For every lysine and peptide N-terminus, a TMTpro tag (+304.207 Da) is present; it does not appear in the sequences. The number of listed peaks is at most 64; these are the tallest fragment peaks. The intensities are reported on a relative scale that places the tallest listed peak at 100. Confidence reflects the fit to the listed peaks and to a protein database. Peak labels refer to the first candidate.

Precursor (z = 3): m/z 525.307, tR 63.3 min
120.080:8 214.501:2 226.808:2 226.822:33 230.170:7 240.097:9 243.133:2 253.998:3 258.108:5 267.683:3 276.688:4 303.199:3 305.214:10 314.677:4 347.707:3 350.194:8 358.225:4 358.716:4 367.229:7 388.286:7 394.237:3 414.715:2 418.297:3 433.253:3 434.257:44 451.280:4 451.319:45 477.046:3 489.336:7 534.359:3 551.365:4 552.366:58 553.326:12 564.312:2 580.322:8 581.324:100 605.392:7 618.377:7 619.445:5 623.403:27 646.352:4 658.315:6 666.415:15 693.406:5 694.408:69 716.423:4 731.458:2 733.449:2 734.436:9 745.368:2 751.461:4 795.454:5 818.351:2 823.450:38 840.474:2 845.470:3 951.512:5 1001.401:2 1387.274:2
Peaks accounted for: y(1) +K = 451.319, y(2) +T = 552.366, y(2) 2+ = 276.688, y(3) +A = 623.403, y(4) +Q = 751.461, b(1) +E = 434.257, b(2) +F = 581.324, b(3) +L = 694.408, b(4) +E = 823.450, b(5) +Q = 951.512, y(2)-H2O = 534.359, y(2)-H2O 2+ = 267.683, y(3)-H2O = 605.392, y(3)-H2O 2+ = 303.199, y(4)-H2O = 733.449, y(4)-NH3 = 734.436, y(4)-H2O 2+ = 367.229, a(2) = 553.326, a(3) = 666.415, a(4) = 795.454, EQ-H2O internal = 240.097, LE internal = 243.133, EQ internal = 258.108, imm(F) = 120.080, intact tag = 305.214
Best candidate: EFLEQATK
Confidence: 99%
PTMs: only the fixed ones
Molecular formula: C59[13C]14H118N12[15N]4O21
Intensity explained: 75%
Backbone bonds with an ion: 7 of 7
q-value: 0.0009
Protein: 7-cyano-7-deazaguanine synthase (queC, Q6MKZ5)
Residues: 149-156
Species: Bdellovibrio bacteriovorus
Residues whose order the peaks leave open: none

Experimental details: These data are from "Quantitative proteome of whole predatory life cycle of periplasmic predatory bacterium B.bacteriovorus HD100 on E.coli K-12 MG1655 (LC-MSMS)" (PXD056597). In terms of species, the sample is from Bdellovibrio bacteriovorus HD100. Experimental condition: strain: HD100 and K-12 MG1655; material: cell pellet; genotype: wild type; medium: Ca/HEPES buffer. The protease used was trypsin. The data come from Orbitrap Fusion Lumos.